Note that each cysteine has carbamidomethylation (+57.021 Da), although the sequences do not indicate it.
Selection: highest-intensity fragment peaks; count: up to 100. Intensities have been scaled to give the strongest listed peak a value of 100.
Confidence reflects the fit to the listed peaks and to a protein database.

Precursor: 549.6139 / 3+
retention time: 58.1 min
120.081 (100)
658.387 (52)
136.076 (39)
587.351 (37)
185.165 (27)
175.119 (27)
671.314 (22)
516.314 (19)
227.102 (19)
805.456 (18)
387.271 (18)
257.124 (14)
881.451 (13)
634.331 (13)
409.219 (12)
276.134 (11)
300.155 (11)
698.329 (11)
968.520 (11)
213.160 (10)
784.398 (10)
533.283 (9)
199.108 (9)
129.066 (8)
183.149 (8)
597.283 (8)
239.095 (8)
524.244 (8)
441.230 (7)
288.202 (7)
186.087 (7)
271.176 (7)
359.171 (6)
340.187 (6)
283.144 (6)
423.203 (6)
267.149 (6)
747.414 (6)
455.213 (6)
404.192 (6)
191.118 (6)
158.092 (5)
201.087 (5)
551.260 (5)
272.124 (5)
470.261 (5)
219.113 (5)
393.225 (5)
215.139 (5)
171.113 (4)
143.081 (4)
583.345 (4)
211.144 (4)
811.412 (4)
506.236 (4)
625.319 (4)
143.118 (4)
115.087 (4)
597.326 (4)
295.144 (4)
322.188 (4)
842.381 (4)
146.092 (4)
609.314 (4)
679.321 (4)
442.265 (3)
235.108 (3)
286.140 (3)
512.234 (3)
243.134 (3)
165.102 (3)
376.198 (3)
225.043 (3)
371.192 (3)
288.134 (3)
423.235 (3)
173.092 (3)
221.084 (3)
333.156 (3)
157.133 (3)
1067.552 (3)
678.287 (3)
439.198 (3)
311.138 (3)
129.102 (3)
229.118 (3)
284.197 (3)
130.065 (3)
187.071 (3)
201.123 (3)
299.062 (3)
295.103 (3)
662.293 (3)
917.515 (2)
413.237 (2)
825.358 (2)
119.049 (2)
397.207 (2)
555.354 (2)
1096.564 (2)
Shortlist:
* AGQFFQYFAAEVLR (prob. 99%)
Theoretical neutral mass: 1645.8253 Da
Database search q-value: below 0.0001
Source protein: Aldehyde dehydrogenase (VSAL_I0877, B6EHY3)
Residues: 112-125
Order not shown by the fragments: A1-G2
Marked peaks: {"internal AA-CO": 115.087, "F immonium": 120.081, "b2": 129.066, "Y immonium": 136.076, "internal AA": 143.081, "y1-NH3": 158.092, "internal AE-CO": 173.092, "y1": 175.119, "internal VL-CO": 185.165, "internal GQ": 186.087, "internal FA-CO": 191.118, "internal AE": 201.087, "internal EV-CO": 201.123, "internal VL": 213.160, "internal FA": 219.113, "internal EV": 229.118, "b3": 257.124, "internal FF-CO": 267.149, "y2-NH3": 271.176, "internal AAE": 272.124, "internal QF": 276.134, "internal YF-CO": 283.144, "y2": 288.202, "internal FF": 295.144, "internal AEV": 300.155, "internal YF": 311.138, "internal GQF": 333.156, "internal AAEV": 371.192, "a4": 376.198, "y3": 387.271, "b4": 404.192, "internal AEVL": 413.237, "internal QFF": 423.203, "internal FQY": 439.198, "y4": 516.314, "b5": 551.260, "y5": 587.351, "y6": 658.387, "b6-NH3": 662.293, "b6": 679.321, "y7": 805.456, "b7-NH3": 825.358, "b7": 842.381, "y8": 968.520}

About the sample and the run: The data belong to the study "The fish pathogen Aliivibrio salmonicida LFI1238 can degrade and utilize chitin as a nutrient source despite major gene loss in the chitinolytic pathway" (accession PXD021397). Sample species: Aliivibrio salmonicida LFI1238. Cleavage enzyme: trypsin. Setup: Q Exactive, HCD.